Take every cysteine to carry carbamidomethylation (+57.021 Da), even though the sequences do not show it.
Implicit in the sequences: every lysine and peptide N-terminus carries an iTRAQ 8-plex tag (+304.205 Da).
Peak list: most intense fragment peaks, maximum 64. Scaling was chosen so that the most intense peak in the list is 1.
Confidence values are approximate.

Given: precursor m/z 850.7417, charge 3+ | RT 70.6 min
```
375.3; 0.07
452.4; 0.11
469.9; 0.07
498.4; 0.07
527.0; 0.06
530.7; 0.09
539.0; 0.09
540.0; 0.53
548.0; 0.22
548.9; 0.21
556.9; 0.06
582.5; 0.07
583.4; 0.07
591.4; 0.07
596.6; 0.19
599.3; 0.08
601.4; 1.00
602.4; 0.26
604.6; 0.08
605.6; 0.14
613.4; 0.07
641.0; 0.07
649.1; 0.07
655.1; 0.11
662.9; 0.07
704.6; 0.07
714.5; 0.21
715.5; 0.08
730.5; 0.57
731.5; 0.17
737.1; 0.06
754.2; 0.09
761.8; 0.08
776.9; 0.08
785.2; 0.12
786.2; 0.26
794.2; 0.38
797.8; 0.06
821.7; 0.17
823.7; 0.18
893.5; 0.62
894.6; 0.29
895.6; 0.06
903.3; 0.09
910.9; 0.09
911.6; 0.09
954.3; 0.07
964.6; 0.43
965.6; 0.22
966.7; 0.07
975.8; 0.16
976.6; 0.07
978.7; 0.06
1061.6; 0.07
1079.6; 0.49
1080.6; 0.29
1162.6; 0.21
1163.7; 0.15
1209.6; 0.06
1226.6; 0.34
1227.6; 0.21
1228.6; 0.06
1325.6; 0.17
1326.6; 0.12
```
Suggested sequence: FFDH(ox)SGTLVM(ox)DAYEPEISR - 0.35
Fragment assignments:
```
375.3; 0.07 <y(3)>
452.4; 0.11 <b(1)>
469.9; 0.07 <none>
498.4; 0.07 <none>
527.0; 0.06 <none>
530.7; 0.09 <none>
539.0; 0.09 <none>
540.0; 0.53 <none>
548.0; 0.22 <none>
548.9; 0.21 <none>
556.9; 0.06 <b(7)++>
582.5; 0.07 <none>
583.4; 0.07 <none>
591.4; 0.07 <none>
596.6; 0.19 <none>
599.3; 0.08 <none>
601.4; 1.00 <y(5)>
602.4; 0.26 <y(5) 13C>
604.6; 0.08 <none>
605.6; 0.14 <none>
613.4; 0.07 <none>
641.0; 0.07 <none>
649.1; 0.07 <none>
655.1; 0.11 <none>
662.9; 0.07 <none>
704.6; 0.07 <none>
714.5; 0.21 <b(3)>
715.5; 0.08 <b(3) 13C>
730.5; 0.57 <y(6)>
731.5; 0.17 <y(6) 13C>
737.1; 0.06 <none>
754.2; 0.09 <none>
761.8; 0.08 <none>
776.9; 0.08 <none>
785.2; 0.12 <b(11)-H2O++>
786.2; 0.26 <none>
794.2; 0.38 <b(11)++>
797.8; 0.06 <none>
821.7; 0.17 <none>
823.7; 0.18 <none>
893.5; 0.62 <y(7)>
894.6; 0.29 <y(7) 13C>
895.6; 0.06 <none>
903.3; 0.09 <none>
910.9; 0.09 <none>
911.6; 0.09 <none>
954.3; 0.07 <none>
964.6; 0.43 <y(8)>
965.6; 0.22 <y(8) 13C>
966.7; 0.07 <none>
975.8; 0.16 <b(14)++>
976.6; 0.07 <none>
978.7; 0.06 <none>
1061.6; 0.07 <y(9)-H2O>
1079.6; 0.49 <y(9)>
1080.6; 0.29 <y(9) 13C>
1162.6; 0.21 <none>
1163.7; 0.15 <none>
1209.6; 0.06 <y(10)-NH3>
1226.6; 0.34 <y(10)>
1227.6; 0.21 <y(10) 13C>
1228.6; 0.06 <none>
1325.6; 0.17 <y(11)>
1326.6; 0.12 <y(11) 13C>
```

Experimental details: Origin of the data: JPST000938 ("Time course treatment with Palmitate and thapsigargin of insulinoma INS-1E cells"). Taxon: Rattus rattus. Sample details: material: INS-1E insulinoma cells; strain: INS-1E. The proteins underwent trypsin digestion. Spectra from LTQ Orbitrap Velos, fragmentation method CID. Fragment tolerance: 0.5 m/z.